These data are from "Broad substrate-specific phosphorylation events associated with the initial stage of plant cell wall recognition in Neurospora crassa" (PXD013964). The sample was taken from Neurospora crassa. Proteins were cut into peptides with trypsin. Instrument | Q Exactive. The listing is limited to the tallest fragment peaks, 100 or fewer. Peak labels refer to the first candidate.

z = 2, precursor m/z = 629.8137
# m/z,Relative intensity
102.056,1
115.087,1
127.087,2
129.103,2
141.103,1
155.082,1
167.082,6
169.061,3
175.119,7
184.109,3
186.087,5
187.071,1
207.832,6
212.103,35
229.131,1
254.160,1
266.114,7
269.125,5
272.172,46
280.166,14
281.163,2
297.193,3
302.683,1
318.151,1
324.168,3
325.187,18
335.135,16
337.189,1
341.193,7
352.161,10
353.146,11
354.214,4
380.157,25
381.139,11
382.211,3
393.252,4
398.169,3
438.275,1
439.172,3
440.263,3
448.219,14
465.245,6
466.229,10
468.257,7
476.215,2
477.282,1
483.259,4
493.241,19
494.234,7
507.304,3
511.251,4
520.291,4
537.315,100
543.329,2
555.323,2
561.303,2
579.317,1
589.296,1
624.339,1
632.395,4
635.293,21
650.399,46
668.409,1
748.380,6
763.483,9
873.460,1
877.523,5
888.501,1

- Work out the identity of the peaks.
  102.056 is a1; 127.087 is GP-CO internal; 155.082 is GP internal; 169.061 is b2-H2O; 175.119 is y1; 184.109 is PN-CO internal; 187.071 is b2; 212.103 is PN internal; 254.160 is y2-H2O; 266.114 is b3-H2O; 269.125 is GPN internal; 272.172 is y2; 318.151 is y5++; 325.187 is PNI internal; 341.193 is y3-H3PO4; 380.157 is b4-H2O; 381.139 is b4-NH3; 382.211 is GPNI internal; 398.169 is b4; 438.275 is PNII internal; 439.172 is y3; 440.263 is y4-H3PO4; 483.259 is a5; 493.241 is b5-H2O; 494.234 is b5-NH3; 511.251 is b5; 537.315 is y5-H3PO4; 624.339 is b6; 635.293 is y5; 650.399 is y6-H3PO4; 748.380 is y6; 763.483 is y7-H3PO4; 877.523 is y8-H3PO4

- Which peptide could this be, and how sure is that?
    EGPNIIPVS[Phospho]PR (99%)